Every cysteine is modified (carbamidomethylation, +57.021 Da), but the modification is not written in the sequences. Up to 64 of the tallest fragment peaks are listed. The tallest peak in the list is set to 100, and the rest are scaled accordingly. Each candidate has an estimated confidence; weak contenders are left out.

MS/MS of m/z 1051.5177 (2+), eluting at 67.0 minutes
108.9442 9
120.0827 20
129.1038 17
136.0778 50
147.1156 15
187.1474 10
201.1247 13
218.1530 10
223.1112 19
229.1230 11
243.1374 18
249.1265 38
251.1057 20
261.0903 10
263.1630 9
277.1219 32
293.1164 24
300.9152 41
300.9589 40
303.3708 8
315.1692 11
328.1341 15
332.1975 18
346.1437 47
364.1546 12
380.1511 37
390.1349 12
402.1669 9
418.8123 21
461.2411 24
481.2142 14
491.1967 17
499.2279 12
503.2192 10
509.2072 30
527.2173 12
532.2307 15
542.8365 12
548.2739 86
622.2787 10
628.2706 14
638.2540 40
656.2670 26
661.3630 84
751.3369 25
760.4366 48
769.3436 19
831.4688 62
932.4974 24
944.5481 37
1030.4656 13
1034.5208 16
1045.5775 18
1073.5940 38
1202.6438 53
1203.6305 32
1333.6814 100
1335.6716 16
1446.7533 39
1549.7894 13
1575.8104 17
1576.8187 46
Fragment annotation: 120.0827 is imm(F), 129.1038 is y1-H2O, 136.0778 is imm(Y), 147.1156 is y1, 201.1247 is y2-NH3, 218.1530 is y2, 223.1112 is internal SY-CO, 243.1374 is internal EI, 249.1265 is a2, 251.1057 is internal SY, 277.1219 is b2, 293.1164 is internal YE, 315.1692 is y3-NH3, 332.1975 is y3, 346.1437 is b3-H2O, 364.1546 is b3, 380.1511 is internal SYE, 390.1349 is internal MEE, 402.1669 is internal SENA, 461.2411 is y4, 499.2279 is a4, 503.2192 is internal EIME, 509.2072 is b4-H2O, 527.2173 is b4, 548.2739 is y5, 628.2706 is a5, 638.2540 is b5-H2O, 656.2670 is b5, 661.3630 is y6, 751.3369 is b6-H2O, 760.4366 is y7, 769.3436 is b6, 831.4688 is y8, 944.5481 is y9, 1073.5940 is y10, 1202.6438 is y11, 1333.6814 is y12, 1446.7533 is y13, 1575.8104 is y14
Assignment: EFSYEIMEEIAVLSENAK [0.99]
Modified residues: none; Formula: C93H144N20O33S; Calculated mass: 2100.9925 Da; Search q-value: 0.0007; From protein: YdbC family protein (CKN69_10895, A0A2R8A0P0); Protein's organism: Carnobacterium divergens; Order not shown by the fragments: E1-F2

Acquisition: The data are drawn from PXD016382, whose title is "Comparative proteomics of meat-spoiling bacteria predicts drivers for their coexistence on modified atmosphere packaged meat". Cleaved with trypsin. Fragment spectra were generated by HCD and measured on Q Exactive HF-X.